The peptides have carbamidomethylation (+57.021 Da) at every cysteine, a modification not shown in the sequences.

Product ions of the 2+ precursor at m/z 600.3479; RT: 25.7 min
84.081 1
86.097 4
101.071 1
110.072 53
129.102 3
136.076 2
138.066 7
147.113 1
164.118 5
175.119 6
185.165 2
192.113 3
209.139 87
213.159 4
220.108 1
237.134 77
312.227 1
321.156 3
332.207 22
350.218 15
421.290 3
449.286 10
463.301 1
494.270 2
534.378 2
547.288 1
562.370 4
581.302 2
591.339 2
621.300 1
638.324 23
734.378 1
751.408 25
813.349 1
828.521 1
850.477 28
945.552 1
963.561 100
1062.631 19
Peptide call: HVLVLGSGVYR
Confidence: 0.99
Lower-ranked matches: none close
Molecular formula: C55H90N16O14
Calculated mass: 1198.6822 Da
Error: -0.8 ppm
Explained intensity: 95%
Organism: Homo sapiens
Assigned peaks:
84.081 1 ?
86.097 4 immonium L/I
101.071 1 ?
110.072 53 immonium H
129.102 3 ?
136.076 2 immonium Y
138.066 7 ?
147.113 1 ?
164.118 5 ?
175.119 6 y1+
185.165 2 int. VL-CO
192.113 3 ?
209.139 87 a2+
213.159 4 int. VL
220.108 1 ?
237.134 77 b2+
312.227 1 int. VLV
321.156 3 y2-NH3+
332.207 22 b3-H2O+
350.218 15 b3+
421.290 3 a4+
449.286 10 b4+
463.301 1 ?
494.270 2 y4+
534.378 2 a5+
547.288 1 ?
562.370 4 b5+
581.302 2 y5+
591.339 2 precursor-H2O++
621.300 1 y6-NH3+
638.324 23 y6+
734.378 1 y7-NH3+
751.408 25 y7+
813.349 1 ?
828.521 1 ?
850.477 28 y8+
945.552 1 y9-H2O+
963.561 100 y9+
1062.631 19 y10+

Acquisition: Species sampled: Homo sapiens. Recorded for this sample: run type: fraction series; strain: Hep3B; material: cells; health: hepatocellular carcinoma; method: Q Exactive, data-dependent LC-MS/MS; fraction: fraction 14. The method of fragmentation was HCD.